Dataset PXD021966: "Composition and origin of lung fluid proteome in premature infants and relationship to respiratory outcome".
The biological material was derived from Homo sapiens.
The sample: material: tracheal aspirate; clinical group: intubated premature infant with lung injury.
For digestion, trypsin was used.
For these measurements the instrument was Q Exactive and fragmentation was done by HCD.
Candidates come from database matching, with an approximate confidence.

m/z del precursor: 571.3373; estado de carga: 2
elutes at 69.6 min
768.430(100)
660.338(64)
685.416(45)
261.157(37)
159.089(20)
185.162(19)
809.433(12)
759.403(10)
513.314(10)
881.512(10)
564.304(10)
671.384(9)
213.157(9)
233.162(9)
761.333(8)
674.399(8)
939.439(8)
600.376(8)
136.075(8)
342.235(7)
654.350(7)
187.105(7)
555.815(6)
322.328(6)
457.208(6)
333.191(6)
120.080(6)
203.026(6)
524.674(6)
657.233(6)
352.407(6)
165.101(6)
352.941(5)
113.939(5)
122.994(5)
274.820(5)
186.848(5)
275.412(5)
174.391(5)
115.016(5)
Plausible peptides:
  FLLPSAPALGR: fair, 75%
Fragment ions: y5 (513.314) | y7 (671.384) | y8 (768.430) | y9 (881.512) | b2 (261.157) | y7-17 (654.350) | a2 (233.162) | imm F (120.080)